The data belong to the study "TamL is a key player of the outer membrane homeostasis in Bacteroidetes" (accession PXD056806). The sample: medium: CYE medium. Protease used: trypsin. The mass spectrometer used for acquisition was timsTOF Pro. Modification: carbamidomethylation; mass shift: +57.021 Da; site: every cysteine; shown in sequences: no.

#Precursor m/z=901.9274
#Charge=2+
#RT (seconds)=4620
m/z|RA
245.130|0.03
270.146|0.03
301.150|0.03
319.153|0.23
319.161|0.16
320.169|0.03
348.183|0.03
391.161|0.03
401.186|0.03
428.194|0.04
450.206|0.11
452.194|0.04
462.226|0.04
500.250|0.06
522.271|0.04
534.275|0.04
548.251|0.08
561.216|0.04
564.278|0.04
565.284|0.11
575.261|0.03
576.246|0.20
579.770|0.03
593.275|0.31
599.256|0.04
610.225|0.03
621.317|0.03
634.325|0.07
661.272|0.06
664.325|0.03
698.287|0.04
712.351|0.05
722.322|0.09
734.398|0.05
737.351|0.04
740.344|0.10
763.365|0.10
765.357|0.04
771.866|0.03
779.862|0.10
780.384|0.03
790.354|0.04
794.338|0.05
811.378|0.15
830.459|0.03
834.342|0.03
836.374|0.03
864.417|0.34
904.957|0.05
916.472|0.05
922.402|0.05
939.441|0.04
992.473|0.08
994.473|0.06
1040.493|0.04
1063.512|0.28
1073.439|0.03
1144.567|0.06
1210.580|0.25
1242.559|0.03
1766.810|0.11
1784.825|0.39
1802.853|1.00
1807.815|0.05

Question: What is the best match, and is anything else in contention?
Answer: LMSNFFAQTEALMN[Deamidated]GK, probable, 95%

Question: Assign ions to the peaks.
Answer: 319.161 y_3 | 450.206 y_4 | 634.325 y_6 | 763.365 y_7 | 864.417 y_8 | 992.473 y_9 | 1063.512 y_10 | 1210.580 y_11 | 779.862 y_14^2+ | 245.130 b_2 | 593.275 b_5 | 740.344 b_6 | 811.378 b_7 | 939.441 b_8 | 1040.493 b_9 | 301.150 y_3-H2O | 836.374 y_15-H2O^2+ | 428.194 b_4-H2O | 575.261 b_5-H2O | 576.246 b_5-NH3 | 722.322 b_6-H2O | 922.402 b_8-NH3 | 565.284 a_5 | 712.351 a_6 | 1802.853 precursor